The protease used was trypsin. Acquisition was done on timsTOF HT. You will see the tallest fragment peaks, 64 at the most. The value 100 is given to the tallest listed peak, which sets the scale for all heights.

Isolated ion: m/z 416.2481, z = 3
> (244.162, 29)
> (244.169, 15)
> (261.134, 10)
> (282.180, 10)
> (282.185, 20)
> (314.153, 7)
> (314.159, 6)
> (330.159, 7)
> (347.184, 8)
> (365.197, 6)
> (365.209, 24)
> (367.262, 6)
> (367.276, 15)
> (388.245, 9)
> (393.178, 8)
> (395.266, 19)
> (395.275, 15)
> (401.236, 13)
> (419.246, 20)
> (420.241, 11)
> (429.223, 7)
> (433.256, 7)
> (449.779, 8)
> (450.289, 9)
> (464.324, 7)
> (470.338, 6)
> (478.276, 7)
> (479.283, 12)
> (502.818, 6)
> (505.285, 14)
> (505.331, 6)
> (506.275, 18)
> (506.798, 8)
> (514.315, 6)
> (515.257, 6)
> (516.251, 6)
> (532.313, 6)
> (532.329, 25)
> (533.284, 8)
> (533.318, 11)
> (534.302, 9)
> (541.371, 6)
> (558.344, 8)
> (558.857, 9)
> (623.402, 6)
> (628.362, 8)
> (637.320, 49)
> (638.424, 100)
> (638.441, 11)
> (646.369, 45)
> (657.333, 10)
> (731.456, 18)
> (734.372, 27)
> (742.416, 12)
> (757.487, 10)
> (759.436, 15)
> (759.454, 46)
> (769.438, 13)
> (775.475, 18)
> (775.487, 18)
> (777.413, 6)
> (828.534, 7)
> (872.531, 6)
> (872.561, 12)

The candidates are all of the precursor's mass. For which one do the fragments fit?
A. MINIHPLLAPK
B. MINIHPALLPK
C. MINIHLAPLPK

Answer: B

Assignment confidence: 99%
What each peak is:
y2 244.16
y4 470.34
y5 541.37
y6 638.42
y7 775.49
y7++ 388.25
y10++ 558.34
b7 777.41
int PAL 282.18
int PALL 395.27
int INIH 478.28